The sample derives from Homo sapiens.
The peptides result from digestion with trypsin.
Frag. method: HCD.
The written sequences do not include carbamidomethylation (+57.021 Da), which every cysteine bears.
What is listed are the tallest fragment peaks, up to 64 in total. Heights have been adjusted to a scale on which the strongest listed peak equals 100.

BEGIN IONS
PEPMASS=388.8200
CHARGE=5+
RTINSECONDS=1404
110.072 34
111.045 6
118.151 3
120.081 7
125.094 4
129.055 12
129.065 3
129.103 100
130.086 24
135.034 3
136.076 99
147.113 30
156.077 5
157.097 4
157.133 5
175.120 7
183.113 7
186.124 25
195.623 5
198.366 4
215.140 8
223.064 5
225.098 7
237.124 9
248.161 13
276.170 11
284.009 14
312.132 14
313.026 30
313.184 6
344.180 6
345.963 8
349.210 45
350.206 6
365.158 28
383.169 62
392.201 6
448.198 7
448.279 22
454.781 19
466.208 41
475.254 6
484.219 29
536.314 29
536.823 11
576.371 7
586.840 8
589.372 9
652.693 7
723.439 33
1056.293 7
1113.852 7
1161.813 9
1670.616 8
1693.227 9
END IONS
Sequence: LGSKHSSATYGKFKVTTK - 0.99
PTMs: none
Matched intensity: 58%
Bonds covered: 9 of 17
From protein: Tyrosine-protein phosphatase non-receptor type 14 (PTPN14, Q15678)
Taxon: Homo sapiens
Observed mass: 1939.064 Da
Annotated peaks: 147.11 = y1; 248.16 = y2; 349.21 = y3; 448.28 = y4; 576.37 = y5; 723.44 = y6; 454.78 = y8++; 536.31 = y9++; 586.84 = y10++; 129.10 = y1-H2O; 130.09 = y1-NH3; 312.13 = int(HSS); 383.17 = int(HSSA); 110.07 = immonium H; 120.08 = immonium F; 136.08 = immonium Y